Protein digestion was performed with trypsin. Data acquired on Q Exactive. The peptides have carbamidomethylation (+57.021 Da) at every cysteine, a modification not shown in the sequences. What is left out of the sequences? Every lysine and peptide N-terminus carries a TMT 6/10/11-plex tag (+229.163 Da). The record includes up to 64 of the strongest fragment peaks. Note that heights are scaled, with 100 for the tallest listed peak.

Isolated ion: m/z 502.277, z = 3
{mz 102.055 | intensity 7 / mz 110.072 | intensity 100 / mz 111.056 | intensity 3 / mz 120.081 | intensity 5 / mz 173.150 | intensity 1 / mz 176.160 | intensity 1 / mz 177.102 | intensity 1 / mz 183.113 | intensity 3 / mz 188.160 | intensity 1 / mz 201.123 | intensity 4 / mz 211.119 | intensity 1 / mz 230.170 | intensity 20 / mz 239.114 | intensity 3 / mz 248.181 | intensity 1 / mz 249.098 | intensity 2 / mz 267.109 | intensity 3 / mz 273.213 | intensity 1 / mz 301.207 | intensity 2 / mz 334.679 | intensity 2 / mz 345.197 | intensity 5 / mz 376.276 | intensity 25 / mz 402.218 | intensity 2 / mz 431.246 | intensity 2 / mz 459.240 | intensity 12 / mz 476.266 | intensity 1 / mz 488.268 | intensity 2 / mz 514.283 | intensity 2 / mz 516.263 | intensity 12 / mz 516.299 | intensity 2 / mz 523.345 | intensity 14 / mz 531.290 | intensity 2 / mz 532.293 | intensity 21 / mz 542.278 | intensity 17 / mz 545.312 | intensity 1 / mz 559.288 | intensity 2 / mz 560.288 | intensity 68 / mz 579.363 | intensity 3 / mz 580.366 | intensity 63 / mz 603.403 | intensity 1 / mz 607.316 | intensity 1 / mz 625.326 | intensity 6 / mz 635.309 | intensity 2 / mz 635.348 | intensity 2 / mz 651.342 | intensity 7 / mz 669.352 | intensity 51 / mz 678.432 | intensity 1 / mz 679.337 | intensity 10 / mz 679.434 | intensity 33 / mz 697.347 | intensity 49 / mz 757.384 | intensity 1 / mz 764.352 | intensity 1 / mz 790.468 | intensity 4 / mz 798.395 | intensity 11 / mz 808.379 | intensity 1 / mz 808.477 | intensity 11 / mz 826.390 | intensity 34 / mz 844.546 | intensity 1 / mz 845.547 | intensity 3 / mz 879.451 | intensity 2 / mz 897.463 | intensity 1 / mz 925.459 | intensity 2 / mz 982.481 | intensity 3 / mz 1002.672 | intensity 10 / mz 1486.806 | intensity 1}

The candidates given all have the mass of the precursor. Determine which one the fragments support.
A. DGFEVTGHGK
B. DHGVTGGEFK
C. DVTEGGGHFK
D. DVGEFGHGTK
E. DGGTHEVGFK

DGGTHEVGFK, choice E. Matches among the b and y ions: 3 for A, 4 for B, 6 for C, 3 for D and 13 for E.

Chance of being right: 0.99
Marked peaks:
E immonium: 102.055
H immonium: 110.072
F immonium: 120.081
int(TH-CO): 211.119
intact tag: 230.170
int(TH): 239.114
int(HE-H2O): 249.098
int(HE): 267.109
b1+: 345.197
y1+: 376.276
b2+: 402.218
a3+: 431.246
b3+: 459.240
y2+: 523.345
a4+: 532.293
b4-H2O+: 542.278
b4+: 560.288
y3+: 580.366
a5+: 669.352
b5-H2O+: 679.337
y4+: 679.434
b5+: 697.347
y5-H2O+: 790.468
a6+: 798.395
b6-H2O+: 808.379
y5+: 808.477
b6+: 826.390
a7+: 897.463
b7+: 925.459
b8+: 982.481